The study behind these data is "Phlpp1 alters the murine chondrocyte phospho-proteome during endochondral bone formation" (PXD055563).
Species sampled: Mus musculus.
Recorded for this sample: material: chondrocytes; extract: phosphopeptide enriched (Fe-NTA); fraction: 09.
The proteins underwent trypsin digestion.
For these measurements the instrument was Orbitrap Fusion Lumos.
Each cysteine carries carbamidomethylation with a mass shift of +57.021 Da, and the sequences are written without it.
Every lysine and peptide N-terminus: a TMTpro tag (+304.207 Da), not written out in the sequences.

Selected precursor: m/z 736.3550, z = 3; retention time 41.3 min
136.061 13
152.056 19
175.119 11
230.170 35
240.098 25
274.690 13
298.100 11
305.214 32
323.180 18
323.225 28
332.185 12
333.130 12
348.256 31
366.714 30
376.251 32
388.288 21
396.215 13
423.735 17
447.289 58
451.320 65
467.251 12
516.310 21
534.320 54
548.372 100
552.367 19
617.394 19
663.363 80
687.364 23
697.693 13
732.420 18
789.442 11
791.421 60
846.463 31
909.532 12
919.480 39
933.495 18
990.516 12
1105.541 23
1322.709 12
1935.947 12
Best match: AASEQQADASGGDS(+79.97)PK
Assignment confidence: firm
Other possibilities: none in contention
Bond coverage: 10 of 15
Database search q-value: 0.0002
Protein match: Forkhead box protein K1 (Foxk1, P42128)
Neutral mass: 2206.043 Da
Fragment ions:
136.061 13 ?
152.056 19 ?
175.119 11 ?
230.170 35 ?
240.098 25 ?
274.690 13 y2(2+)
298.100 11 ?
305.214 32 whole tag
323.180 18 ?
323.225 28 ?
332.185 12 ?
333.130 12 ?
348.256 31 a1
366.714 30 y4-H3PO4(2+)
376.251 32 b1
388.288 21 ?
396.215 13 ?
423.735 17 y6-H3PO4(2+)
447.289 58 b2
451.320 65 y1
467.251 12 y7-H3PO4(2+)
516.310 21 b3-H2O
534.320 54 b3
548.372 100 y2
552.367 19 ?
617.394 19 y3-H3PO4
663.363 80 b4
687.364 23 ?
697.693 13 ?
732.420 18 y4-H3PO4
789.442 11 y5-H3PO4
791.421 60 b5
846.463 31 y6-H3PO4
909.532 12 ?
919.480 39 b6
933.495 18 y7-H3PO4
990.516 12 b7
1105.541 23 b8
1322.709 12 ?
1935.947 12 ?